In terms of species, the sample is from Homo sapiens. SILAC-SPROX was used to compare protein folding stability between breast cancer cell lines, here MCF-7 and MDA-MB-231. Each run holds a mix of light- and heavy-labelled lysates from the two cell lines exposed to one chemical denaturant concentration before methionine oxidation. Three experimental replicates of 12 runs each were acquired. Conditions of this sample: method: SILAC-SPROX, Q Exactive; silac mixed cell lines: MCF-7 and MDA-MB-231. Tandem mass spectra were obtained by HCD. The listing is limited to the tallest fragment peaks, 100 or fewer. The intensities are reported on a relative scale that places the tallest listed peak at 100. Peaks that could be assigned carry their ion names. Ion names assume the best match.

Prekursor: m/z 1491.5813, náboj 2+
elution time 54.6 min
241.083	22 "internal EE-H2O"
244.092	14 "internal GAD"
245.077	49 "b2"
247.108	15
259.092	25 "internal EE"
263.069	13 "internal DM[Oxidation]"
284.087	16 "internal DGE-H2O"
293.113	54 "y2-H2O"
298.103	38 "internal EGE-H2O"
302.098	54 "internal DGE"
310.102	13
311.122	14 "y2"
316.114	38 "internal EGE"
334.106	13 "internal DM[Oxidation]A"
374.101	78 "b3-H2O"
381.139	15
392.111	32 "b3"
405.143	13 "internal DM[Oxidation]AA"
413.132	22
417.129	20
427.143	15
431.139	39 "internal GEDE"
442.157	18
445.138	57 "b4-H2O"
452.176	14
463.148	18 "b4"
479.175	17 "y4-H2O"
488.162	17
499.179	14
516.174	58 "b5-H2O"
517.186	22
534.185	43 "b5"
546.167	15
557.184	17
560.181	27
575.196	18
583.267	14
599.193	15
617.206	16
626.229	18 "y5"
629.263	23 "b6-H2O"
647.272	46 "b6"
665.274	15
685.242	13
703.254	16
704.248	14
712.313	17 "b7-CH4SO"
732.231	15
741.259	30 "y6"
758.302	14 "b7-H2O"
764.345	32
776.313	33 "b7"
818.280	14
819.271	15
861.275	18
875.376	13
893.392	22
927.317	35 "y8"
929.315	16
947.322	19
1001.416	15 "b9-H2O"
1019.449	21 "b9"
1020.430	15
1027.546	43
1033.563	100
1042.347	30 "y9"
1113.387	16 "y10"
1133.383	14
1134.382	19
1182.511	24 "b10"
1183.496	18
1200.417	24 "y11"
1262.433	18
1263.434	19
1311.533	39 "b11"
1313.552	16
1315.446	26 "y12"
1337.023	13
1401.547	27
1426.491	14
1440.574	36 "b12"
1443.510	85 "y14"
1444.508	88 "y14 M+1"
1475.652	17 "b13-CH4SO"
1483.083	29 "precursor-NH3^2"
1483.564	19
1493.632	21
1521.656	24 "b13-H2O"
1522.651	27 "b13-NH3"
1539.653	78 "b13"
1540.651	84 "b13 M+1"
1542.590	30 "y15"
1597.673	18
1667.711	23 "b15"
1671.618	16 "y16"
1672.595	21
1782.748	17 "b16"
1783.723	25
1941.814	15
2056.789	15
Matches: {"EDM[Oxidation]AALEKDYEEVGADSADGEDEGEEY": "99%"}
PTMs: oxidation on M3
Molecular formula: C121H176N28O58S
Theoretical neutral mass: 2981.1404 Da
Precursor mass error: +2.6 ppm
Intensity explained: 63%
Source protein: Tubulin alpha-1C chain (TUBA1C, Q9BQE3)
Protein positions: 423-449
Organism: Homo sapiens